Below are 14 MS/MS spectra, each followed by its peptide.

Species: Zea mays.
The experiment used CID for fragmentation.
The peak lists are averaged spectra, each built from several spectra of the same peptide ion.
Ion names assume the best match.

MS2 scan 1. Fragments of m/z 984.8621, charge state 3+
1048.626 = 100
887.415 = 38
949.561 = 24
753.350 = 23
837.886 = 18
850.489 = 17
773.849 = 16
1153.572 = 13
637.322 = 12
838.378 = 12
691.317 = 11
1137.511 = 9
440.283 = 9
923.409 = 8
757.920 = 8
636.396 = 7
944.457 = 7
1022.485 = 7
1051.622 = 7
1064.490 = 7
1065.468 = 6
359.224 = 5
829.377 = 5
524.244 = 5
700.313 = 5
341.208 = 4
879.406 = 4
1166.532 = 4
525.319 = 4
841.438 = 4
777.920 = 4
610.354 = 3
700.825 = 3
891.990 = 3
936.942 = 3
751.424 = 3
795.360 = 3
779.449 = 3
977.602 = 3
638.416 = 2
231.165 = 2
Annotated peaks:
y2 231.165
y3 359.224
y7 841.438
y10 1153.572
b5 440.283
b7 636.396
b8 751.424
b9 850.489
b10 949.561
b11 1048.626
y3-H2O 341.208
int(PPGNTG) 524.244
Possible identities:
1. VGLVAPVDVVVPPGNTGLDPSQTSFFQVL (0.90)

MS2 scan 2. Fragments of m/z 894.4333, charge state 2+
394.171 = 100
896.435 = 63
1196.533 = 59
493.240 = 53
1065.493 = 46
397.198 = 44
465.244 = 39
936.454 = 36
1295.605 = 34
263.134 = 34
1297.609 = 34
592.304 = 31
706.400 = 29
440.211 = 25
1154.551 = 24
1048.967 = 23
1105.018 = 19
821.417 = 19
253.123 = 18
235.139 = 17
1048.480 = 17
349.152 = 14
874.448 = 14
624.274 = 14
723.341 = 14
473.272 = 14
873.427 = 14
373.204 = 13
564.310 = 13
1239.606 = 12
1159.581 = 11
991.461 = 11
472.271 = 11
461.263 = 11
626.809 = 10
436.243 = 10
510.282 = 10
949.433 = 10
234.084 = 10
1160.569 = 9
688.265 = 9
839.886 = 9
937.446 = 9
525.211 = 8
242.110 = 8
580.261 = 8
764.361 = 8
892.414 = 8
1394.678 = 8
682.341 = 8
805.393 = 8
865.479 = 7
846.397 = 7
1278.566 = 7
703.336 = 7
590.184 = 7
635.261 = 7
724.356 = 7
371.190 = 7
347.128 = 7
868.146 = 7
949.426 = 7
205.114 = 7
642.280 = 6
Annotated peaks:
y3 397.198
y4 510.282
y6 706.400
y7 821.417
y8 936.454
y9 1065.493
y10 1196.533
y11 1295.605
y12 1394.678
b2 263.134
b3 394.171
b4 493.240
b5 592.304
b6 723.341
b11 1278.566
y9-NH3 1048.480
a2 235.139
a4 465.244
a5 564.310
b6 M+1 724.356
y8 M+1 937.446
Possible identities:
1. VYMVVMEDDPVISYK (0.99)

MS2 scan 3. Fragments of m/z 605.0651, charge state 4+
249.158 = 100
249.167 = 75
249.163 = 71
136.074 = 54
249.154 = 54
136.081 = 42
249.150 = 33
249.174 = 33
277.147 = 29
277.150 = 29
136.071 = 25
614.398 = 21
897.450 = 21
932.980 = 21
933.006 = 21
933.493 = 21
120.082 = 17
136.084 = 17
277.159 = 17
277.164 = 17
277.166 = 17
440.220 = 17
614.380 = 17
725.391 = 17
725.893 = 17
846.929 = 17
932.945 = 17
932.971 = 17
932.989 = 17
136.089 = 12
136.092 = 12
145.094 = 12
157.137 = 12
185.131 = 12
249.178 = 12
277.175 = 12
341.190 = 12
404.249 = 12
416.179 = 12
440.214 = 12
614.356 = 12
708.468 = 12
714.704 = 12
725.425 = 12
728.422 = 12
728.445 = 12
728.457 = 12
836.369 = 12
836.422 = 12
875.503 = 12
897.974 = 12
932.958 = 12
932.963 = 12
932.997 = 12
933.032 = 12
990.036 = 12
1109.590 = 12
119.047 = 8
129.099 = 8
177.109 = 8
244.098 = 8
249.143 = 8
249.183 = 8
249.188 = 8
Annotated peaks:
y3 404.249
y5 614.380
y6 728.422
y7 875.503
y9 1109.590
y14²⁺ 846.929
y15²⁺ 897.450
y16²⁺ 932.971
b2 277.159
b3 440.220
b6 725.391
b18³⁺ 714.704
y1-H2O 129.099
b14-H2O²⁺ 836.422
a2 249.158
int(ATNE) 416.179
Imm-F 120.082
Imm-Y 136.074
Possible identities:
1. YLYIATNEPDKSFFNPLKEK (0.99)

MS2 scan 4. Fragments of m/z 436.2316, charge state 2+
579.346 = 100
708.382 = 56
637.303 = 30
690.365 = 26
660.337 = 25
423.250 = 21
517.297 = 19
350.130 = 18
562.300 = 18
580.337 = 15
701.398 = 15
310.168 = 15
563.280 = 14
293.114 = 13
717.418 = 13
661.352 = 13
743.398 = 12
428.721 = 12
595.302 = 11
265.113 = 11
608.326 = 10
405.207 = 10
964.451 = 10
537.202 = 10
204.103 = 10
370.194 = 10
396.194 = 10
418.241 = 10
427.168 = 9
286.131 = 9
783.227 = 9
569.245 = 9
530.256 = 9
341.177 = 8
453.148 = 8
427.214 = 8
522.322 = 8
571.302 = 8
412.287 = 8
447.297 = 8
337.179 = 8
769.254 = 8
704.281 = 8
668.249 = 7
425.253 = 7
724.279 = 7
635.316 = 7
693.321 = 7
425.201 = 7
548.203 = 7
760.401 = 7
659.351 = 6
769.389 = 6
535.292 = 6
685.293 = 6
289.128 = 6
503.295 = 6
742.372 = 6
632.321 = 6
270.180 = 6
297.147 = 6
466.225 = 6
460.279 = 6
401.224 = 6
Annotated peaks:
y2 310.168
y3 423.250
y4 522.322
y5 579.346
y6 708.382
b2 293.114
b3 350.130
b5 562.300
y6-H2O 690.365
a2 265.113
prec-H2O²⁺ 427.214
int(GVL) 270.180
int(EGV) 286.131
Possible identities:
1. YEGVLYK (0.98)

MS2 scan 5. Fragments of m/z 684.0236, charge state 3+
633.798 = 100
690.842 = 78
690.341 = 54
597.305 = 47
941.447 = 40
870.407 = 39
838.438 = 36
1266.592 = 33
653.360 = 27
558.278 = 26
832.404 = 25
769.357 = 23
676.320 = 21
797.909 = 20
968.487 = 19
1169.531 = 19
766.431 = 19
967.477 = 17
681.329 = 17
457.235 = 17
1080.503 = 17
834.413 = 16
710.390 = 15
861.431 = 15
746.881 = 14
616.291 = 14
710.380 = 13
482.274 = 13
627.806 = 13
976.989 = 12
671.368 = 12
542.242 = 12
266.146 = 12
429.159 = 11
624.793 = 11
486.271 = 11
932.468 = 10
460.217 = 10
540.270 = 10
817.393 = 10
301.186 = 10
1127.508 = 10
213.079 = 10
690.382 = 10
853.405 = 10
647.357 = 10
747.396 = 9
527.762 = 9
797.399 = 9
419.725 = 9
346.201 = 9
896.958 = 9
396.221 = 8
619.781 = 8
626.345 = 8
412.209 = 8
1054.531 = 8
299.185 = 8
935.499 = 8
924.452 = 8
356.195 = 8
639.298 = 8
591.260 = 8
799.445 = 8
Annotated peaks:
y4 482.274
y5 597.305
y6 710.390
y8 838.438
y8²⁺ 419.725
y9 967.477
y10 1054.531
y10²⁺ 527.762
y11 1169.531
y12 1266.592
y12²⁺ 633.798
y13²⁺ 690.341
y14²⁺ 746.881
y15²⁺ 797.399
y16²⁺ 861.431
y17²⁺ 896.958
y18²⁺ 932.468
b5 457.235
b6 558.278
b7 671.368
y12-H2O²⁺ 624.793
y13-H2O²⁺ 681.329
b6-H2O 540.270
b7-H2O 653.360
b8-H2O 766.431
int(PDSE) 429.159
y13²⁺ M+1 690.842
y9 M+1 968.487
Possible identities:
1. VSAAQTILPDSEGAIDGHLR (0.99)

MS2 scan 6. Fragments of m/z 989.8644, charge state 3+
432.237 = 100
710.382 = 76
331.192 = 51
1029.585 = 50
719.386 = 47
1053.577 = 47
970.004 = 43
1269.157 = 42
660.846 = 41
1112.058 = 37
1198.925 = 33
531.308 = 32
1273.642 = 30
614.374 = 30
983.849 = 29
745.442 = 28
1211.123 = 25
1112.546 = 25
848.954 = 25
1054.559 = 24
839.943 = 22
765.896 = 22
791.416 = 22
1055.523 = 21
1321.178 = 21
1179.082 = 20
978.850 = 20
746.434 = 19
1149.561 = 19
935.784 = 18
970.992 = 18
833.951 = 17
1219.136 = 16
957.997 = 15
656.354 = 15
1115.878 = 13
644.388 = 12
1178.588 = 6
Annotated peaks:
y3 331.192
y4 432.237
y5 531.308
y6 644.388
y7 745.442
y10 1029.585
y12 1273.642
y15²⁺ 765.896
y19²⁺ 957.997
b10 1053.577
b14²⁺ 719.386
b16²⁺ 791.416
b19²⁺ 970.004
b21²⁺ 1055.523
b22²⁺ 1112.058
b24²⁺ 1219.136
b13-H2O²⁺ 660.846
b14-H2O²⁺ 710.382
prec-H2O³⁺ 983.849
y7 M+1 746.434
b22²⁺ M+1 1112.546
Possible identities:
1. VRPFLPGQASPSTVGSIDEGNITIVTPSK (0.90)

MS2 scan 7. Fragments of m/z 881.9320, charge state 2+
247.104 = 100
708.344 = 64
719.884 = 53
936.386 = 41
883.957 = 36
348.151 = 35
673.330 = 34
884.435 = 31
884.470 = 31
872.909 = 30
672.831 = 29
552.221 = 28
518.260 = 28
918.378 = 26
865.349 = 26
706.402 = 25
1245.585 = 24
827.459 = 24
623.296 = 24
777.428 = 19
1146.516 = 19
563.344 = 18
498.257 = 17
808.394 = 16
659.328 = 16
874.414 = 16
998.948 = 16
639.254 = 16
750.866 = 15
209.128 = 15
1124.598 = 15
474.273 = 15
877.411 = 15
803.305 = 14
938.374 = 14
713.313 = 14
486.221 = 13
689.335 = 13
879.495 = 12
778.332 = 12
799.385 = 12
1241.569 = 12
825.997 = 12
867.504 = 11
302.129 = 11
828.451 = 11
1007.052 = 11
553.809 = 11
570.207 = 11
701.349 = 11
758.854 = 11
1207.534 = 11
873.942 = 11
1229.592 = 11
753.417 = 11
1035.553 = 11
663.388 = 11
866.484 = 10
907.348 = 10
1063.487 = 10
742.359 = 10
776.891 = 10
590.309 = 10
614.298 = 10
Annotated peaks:
y2 247.104
y3 348.151
y5 518.260
y8 827.459
y11 1124.598
b5 552.221
b6 639.254
b8 865.349
b9 936.386
b11 1146.516
b12 1245.585
b9-H2O 918.378
prec-H2O²⁺ 872.909
int(VSD) 302.129
y8 M+1 828.451
Possible identities:
1. YSVSDSPEAPLVVATPM (0.99)

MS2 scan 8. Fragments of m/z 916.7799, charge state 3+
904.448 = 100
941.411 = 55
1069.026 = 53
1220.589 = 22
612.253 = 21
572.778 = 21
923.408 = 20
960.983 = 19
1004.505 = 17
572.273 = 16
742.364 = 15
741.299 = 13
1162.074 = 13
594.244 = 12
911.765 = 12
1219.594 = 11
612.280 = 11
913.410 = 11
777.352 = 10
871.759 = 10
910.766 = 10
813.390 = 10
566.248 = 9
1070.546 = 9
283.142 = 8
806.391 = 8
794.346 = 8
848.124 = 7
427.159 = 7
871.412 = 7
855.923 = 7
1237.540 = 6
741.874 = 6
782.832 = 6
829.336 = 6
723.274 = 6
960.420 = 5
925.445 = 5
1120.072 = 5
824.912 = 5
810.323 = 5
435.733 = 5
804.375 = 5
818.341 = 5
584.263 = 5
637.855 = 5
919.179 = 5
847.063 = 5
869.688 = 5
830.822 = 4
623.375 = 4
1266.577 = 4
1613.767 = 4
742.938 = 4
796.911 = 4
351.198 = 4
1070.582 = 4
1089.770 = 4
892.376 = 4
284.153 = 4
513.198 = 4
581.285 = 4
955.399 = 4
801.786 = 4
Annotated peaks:
y10²⁺ 572.273
y13²⁺ 741.874
y14²⁺ 806.391
y15²⁺ 855.923
y16²⁺ 904.448
y17²⁺ 960.983
y18²⁺ 1004.505
y19²⁺ 1069.026
y21²⁺ 1162.074
y22²⁺ 1219.594
y22³⁺ 813.390
b4 513.198
b5 612.253
b6 741.299
b8 941.411
b11 1266.577
b5-H2O 594.244
b6-H2O 723.274
b7-H2O 810.323
b8-H2O 923.408
a2 283.142
a5 584.263
a8 913.410
prec-H2O³⁺ 910.766
y10²⁺ M+1 572.778
Possible identities:
1. YFDSVESLPVEPLEPSDLKPEN[Deamidated]SR (0.90)

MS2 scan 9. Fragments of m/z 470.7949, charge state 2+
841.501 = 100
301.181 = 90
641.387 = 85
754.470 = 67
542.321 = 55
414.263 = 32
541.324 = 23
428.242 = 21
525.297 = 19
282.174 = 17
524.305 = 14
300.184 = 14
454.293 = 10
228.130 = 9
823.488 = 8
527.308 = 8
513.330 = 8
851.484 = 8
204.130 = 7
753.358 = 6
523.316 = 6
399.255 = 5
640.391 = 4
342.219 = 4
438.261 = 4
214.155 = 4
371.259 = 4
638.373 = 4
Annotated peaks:
y2 204.130
y3 301.181
y4 414.263
y5 542.321
y6 641.387
y7 754.470
y8 841.501
b3 300.184
b4 399.255
b5 527.308
b6 640.391
y5-NH3 525.297
y8-H2O 823.488
b3-H2O 282.174
a4 371.259
int(VQ) 228.130
int(SLVQ) 428.242
int(VQIP) 438.261
int(LVQI) 454.293
Possible identities:
1. VSLVQIPGK (0.99)

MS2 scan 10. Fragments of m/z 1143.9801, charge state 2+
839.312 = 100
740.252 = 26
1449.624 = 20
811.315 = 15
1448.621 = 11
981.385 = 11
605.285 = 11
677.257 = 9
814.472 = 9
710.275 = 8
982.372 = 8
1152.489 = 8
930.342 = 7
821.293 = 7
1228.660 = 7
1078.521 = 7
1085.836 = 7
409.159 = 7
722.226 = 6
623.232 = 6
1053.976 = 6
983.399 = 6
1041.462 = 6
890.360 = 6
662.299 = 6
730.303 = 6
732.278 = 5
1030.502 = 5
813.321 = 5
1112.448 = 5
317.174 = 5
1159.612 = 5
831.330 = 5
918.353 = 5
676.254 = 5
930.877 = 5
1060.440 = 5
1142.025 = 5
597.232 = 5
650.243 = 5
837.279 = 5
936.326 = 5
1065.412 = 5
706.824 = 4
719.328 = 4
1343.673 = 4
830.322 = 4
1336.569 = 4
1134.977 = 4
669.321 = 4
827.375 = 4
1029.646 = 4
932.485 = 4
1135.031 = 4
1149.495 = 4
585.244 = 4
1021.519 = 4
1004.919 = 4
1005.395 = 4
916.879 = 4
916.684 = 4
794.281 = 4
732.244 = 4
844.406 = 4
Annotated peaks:
y4 409.159
y6 605.285
y7 662.299
y8 719.328
y10 981.385
y14 1448.621
b6 740.252
b7 839.312
b9 1065.412
b6-H2O 722.226
b7-H2O 821.293
b8-H2O 918.353
a7 811.315
prec-H2O²⁺ 1134.977
int(PELQDM[Oxidation]) 730.303
y10 M+1 982.372
Possible identities:
1. YAC[Carbamidomethyl]SEEVPELQDM[Oxidation]GGPVEGGF (0.90)

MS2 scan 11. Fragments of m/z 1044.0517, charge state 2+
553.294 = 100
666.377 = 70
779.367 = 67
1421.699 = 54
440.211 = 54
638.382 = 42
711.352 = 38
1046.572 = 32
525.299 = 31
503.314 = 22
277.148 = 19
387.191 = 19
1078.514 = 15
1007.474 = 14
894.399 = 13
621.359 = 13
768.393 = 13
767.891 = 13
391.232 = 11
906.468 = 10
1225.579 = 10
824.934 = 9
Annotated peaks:
y3 387.191
y7 779.367
y8 894.399
y9 1007.474
y10 1078.514
y11 1225.579
y13 1421.699
y13²⁺ 711.352
y14²⁺ 767.891
b2 277.148
b3 440.211
b4 553.294
b5 666.377
a4 525.299
a5 638.382
int(LYLL) 503.314
y14²⁺ M+1 768.393
Possible identities:
1. YLYLLPVFALDPSAHPDR (0.99)

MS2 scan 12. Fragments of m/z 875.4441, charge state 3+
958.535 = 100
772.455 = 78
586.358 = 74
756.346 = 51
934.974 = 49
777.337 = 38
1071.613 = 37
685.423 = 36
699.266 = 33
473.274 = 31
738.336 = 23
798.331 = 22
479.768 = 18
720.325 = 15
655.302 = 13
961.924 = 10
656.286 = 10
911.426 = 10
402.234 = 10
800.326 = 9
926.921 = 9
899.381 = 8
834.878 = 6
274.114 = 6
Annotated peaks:
y3 402.234
y4 473.274
y5 586.358
y6 685.423
y7 772.455
y8 958.535
y8²⁺ 479.768
y9 1071.613
y16²⁺ 934.974
b6 655.302
b7 756.346
b7-H2O 738.336
int(WS) 274.114
int(PPC[Carbamidomethyl]TEN) 699.266
Possible identities:
1. YVGSFTTPPC[Carbamidomethyl]TENVIWSVLAQVR (0.90)

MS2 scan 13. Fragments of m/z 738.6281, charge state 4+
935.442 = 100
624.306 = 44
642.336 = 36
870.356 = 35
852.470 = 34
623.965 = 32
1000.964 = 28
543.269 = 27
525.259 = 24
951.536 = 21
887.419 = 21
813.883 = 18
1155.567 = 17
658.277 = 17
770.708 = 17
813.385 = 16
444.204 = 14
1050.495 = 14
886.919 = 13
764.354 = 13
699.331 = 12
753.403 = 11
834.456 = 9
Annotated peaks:
y4 658.277
y6 870.356
y11²⁺ 699.331
y13²⁺ 813.385
y14²⁺ 886.919
y15²⁺ 935.442
y15³⁺ 623.965
y16²⁺ 1000.964
y17²⁺ 1050.495
y19²⁺ 1155.567
y19³⁺ 770.708
b5 444.204
b6 543.269
b7 642.336
b9 852.470
b10 951.536
b6-H2O 525.259
b9-H2O 834.456
y15³⁺ M+1 624.306
y13²⁺ M+1 813.883
y14²⁺ M+1 887.419
Possible identities:
1. TVGDAVVPLVMPFVEANITKPDWHC[Carbamidomethyl]R (0.90)

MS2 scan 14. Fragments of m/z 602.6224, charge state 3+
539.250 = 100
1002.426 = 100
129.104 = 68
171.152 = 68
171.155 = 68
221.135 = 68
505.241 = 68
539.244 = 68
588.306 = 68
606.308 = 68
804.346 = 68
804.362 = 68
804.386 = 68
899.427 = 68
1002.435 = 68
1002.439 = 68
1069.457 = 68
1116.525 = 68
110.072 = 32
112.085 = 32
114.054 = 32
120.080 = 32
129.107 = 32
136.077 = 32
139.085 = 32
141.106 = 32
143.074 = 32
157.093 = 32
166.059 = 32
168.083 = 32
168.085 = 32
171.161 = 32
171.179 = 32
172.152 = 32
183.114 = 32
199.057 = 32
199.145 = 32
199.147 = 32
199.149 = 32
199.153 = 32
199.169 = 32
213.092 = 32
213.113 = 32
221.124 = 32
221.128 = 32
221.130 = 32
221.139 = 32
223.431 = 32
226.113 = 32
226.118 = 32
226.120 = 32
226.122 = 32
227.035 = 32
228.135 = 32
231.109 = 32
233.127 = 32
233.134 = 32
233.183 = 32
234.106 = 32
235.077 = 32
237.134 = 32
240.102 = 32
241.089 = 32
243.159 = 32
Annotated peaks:
y4 539.250
y8 1002.435
y13²⁺ 804.362
b2 199.145
a2 171.152
Imm-H 110.072
Imm-F 120.080
Imm-Y 136.077
Possible identities:
1. VVTFDKNPDNHPYLM[Oxidation] (0.90)